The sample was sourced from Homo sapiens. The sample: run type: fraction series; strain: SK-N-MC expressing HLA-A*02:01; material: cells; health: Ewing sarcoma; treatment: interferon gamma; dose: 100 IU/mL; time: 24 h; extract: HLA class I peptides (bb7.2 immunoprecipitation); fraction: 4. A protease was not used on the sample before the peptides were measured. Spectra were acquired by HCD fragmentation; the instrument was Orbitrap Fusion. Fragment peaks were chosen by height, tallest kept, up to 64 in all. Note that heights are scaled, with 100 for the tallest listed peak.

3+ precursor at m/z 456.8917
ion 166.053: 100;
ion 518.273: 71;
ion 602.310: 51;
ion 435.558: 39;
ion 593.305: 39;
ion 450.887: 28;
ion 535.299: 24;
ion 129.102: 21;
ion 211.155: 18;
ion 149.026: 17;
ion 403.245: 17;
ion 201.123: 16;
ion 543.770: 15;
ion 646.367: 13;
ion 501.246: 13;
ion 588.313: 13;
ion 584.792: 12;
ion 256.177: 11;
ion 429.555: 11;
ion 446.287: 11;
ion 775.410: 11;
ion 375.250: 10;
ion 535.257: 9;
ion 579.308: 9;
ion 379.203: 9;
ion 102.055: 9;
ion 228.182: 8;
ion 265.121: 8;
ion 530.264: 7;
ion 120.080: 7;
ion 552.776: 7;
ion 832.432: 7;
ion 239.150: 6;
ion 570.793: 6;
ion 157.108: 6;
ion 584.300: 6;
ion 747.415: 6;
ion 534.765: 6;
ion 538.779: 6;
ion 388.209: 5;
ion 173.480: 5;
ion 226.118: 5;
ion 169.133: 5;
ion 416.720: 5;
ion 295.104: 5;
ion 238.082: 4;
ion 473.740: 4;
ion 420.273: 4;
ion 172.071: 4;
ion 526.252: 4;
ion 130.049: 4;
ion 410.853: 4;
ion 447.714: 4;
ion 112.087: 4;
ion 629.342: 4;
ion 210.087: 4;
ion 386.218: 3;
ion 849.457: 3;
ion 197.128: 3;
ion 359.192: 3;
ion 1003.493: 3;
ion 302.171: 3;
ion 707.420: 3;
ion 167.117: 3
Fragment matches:
| m/z | ion |
|---|---|
| 102.055 | E immonium |
| 112.087 | R-NH3 immonium |
| 120.080 | b2-NH3²⁺ |
| 166.053 | y1 |
| 172.071 | internal-GN |
| 201.123 | y2-CH4SO |
| 228.182 | a2 |
| 239.150 | b2-NH3 |
| 256.177 | b2 |
| 265.121 | y2 |
| 302.171 | y3-CH4SO |
| 359.192 | y4-CH4SO |
| 375.250 | a3 |
| 379.203 | b6-H2O²⁺ |
| 386.218 | b3-NH3 |
| 388.209 | b6²⁺ |
| 403.245 | b3 |
| 416.720 | b7²⁺ |
| 435.558 | precursor-CH4SO³⁺ |
| 450.887 | precursor-H2O³⁺ |
| 473.740 | b8²⁺ |
| 501.246 | b4-NH3 |
| 518.273 | b4 |
| 543.770 | b10-H2O²⁺ |
| 552.776 | b10²⁺ |
| 593.305 | b11-H2O²⁺ |
| 602.310 | b11²⁺ |
| 629.342 | b5-NH3 |
| 646.367 | b5 |
| 747.415 | a6 |
| 775.410 | b6 |
| 832.432 | b7 |
| 1003.493 | b9 |
Proposed peptide: RVFDKEGNGTVM[+15.9949] [confident]
Mods: oxidation on M12
Backbone bonds with an ion: 10 of 11
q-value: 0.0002
Precursor neutral mass: 1367.653 Da
Residues the ladder does not order: R1-V2